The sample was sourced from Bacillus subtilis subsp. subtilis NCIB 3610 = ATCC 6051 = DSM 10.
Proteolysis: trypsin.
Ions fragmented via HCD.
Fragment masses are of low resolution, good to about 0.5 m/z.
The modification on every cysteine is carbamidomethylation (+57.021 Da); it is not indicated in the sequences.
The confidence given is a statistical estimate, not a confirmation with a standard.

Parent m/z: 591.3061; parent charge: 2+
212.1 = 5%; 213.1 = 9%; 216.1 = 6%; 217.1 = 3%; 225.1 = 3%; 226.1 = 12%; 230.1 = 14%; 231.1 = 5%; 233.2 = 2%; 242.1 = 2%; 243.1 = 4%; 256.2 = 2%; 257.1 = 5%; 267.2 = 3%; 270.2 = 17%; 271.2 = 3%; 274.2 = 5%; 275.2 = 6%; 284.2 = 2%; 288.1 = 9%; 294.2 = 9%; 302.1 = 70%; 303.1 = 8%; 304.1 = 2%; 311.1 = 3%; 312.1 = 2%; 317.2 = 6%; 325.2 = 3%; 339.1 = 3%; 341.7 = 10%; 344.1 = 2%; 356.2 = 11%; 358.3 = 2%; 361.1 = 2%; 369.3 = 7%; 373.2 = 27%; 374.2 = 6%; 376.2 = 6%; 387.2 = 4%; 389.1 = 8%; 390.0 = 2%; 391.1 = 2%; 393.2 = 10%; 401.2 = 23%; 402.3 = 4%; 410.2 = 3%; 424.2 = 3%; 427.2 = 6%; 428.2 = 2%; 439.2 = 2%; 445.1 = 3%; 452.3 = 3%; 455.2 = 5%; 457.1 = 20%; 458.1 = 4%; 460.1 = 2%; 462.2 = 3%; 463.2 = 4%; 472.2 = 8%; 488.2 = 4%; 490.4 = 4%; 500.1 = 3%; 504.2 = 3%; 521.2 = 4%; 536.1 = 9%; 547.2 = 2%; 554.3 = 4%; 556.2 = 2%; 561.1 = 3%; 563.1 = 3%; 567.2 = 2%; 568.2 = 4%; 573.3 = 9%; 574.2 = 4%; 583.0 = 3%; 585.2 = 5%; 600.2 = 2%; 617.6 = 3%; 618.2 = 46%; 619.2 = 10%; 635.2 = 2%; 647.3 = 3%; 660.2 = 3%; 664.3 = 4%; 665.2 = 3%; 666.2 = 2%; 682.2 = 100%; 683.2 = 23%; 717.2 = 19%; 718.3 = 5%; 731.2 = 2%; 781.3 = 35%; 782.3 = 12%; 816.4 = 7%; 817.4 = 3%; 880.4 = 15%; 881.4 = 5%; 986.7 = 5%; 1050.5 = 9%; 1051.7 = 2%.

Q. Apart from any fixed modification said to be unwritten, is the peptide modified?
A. Yes. Reportable: oxidation on M9.

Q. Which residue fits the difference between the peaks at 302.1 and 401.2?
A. Gap: 99.1 | Match: valine (V) | Residue mass: 99.1

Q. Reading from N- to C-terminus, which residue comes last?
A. It is lysine (K).

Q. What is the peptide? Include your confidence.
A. {"MGLVVPQYM(ox)K": "99%"}

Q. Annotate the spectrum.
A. 274.2 [a3], 294.2 [y2], 302.1 [b3], 341.7 [y5++], 373.2 [a4], 401.2 [b4], 402.3 [b4 13C], 439.2 [y3-H2O], 457.1 [y3], 458.1 [y3 13C], 567.2 [y4-H2O], 568.2 [y4-NH3], 585.2 [y4], 682.2 [y5], 683.2 [y5 13C], 781.3 [y6], 782.3 [y6 13C], 880.4 [y7], 881.4 [y7 13C], 1050.5 [y9]